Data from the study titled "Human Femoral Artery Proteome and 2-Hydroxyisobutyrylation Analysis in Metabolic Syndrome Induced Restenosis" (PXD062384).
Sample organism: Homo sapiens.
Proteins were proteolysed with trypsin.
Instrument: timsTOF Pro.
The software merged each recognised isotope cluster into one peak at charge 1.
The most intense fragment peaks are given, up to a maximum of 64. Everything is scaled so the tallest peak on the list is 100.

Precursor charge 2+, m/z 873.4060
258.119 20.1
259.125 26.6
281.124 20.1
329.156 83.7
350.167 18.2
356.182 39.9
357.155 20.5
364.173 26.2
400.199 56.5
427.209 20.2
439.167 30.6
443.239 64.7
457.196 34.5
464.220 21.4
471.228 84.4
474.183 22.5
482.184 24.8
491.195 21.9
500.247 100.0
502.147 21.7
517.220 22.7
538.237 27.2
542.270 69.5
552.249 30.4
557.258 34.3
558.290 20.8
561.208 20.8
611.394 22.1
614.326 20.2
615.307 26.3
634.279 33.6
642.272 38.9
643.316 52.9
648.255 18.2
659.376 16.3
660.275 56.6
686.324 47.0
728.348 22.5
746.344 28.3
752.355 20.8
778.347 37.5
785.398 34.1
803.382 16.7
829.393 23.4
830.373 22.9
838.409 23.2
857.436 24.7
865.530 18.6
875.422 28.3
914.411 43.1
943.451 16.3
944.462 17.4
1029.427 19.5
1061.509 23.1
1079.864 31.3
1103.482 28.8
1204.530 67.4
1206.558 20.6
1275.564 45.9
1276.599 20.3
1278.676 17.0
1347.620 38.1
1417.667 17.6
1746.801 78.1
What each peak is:
mz,ion
500.247,y4+
686.324,y5+
785.398,y6+
943.451,y8+
1103.482,y9+
552.249,y9++
1204.530,y10+
1275.564,y11+
1417.667,y13+
258.119,b2+
329.156,b3+
400.199,b4+
471.228,b5+
542.270,b6+
643.316,b7+
838.409,y7-H2O+
443.239,a5+
439.167,int WHD
538.237,int VWHD
944.462,y8+ iso1
Sequence: AWAAAATC[Carbamidomethyl]SAVWHDTK
How sure: 0.99
Lower-ranked matches: none in contention
Modifications: carbamidomethylation on C8; Chemical formula: C77H112N22O23S; Bonds covered: 10 of 15; Species: Homo sapiens